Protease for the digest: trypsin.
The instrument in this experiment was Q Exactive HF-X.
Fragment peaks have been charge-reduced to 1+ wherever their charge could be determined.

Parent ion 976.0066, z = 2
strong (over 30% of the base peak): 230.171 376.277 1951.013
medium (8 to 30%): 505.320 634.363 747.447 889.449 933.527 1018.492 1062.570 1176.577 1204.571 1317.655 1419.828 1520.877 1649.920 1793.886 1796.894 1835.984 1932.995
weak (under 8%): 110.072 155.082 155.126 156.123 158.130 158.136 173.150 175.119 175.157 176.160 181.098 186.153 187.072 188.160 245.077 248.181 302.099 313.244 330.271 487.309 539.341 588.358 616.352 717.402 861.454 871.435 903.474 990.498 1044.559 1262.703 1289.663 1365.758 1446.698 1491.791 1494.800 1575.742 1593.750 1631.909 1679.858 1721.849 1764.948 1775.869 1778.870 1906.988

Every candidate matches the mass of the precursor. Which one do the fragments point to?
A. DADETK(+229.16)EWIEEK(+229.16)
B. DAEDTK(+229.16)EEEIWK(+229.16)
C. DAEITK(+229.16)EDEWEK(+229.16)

Which one? A, DADETK(+229.16)EWIEEK(+229.16). b and y ions matched: 19 for A, 11 for B and 7 for C.

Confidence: 0.99
Peak identities: b2 = 187.072, cleaved tag = 230.171, internal DE = 245.077, b3 = 302.099, y1 = 376.277, y2-H2O = 487.309, y2 = 505.320, internal ETK(+229.16) = 588.358, y3-H2O = 616.352, y3 = 634.363, internal ETK(+229.16)E = 717.402, y4 = 747.447, a6 = 861.454, b6-H2O = 871.435, b6 = 889.449, y5 = 933.527, a7 = 990.498, b7 = 1018.492, y6-H2O = 1044.559, y6 = 1062.570, a8 = 1176.577, b8 = 1204.571, a9 = 1289.663, b9 = 1317.655, y7 = 1419.828, b10 = 1446.698, y8 = 1520.877, b11 = 1575.742, y9-H2O = 1631.909, y9 = 1649.920, y10 = 1764.948, y11 = 1835.984, precursor = 1951.013